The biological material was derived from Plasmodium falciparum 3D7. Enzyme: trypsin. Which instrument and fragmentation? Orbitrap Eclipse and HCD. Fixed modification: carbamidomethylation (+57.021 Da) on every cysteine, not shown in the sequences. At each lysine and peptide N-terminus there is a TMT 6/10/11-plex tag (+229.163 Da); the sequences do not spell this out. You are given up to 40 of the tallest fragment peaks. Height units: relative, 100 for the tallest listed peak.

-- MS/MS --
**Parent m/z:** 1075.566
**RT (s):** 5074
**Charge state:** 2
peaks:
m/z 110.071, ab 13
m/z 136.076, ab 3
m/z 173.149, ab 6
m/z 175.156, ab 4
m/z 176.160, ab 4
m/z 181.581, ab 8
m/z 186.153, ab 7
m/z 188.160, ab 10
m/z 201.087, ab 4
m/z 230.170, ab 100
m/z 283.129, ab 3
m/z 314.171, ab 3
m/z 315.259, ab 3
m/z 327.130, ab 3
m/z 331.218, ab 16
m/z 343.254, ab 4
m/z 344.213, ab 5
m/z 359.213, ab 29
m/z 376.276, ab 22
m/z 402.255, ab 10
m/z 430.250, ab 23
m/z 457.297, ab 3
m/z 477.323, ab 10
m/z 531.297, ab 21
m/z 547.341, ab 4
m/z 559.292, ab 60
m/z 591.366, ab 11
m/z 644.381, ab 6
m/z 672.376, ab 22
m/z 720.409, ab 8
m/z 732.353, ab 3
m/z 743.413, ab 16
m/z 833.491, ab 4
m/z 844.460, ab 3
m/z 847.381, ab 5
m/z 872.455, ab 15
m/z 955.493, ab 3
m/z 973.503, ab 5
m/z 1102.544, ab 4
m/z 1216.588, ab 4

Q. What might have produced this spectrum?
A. EAEIAETENTLENTK, 0.99

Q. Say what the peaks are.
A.
- 230.170: cleaved tag
- 559.292: b3
- 359.213: b1
- 430.250: b2
- 672.376: b4
- 376.276: y1
- 531.297: a3
- 331.218: a1
- 743.413: b5
- 872.455: b6
- 591.366: y3
- 402.255: a2
- 477.323: y2
- 720.409: y4
- 644.381: a4
- 973.503: b7
- 1102.544: b8
- 833.491: y5
- 201.087: internal AE
- 1216.588: b9
- 844.460: a6
- 955.493: b7-H2O
- 314.171: internal AEI

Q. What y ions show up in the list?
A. y1, y2, y3, y4 and y5.

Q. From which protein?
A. Merozoite surface protein 1 (MSP1, Q8I0U8), residues 1118 to 1132.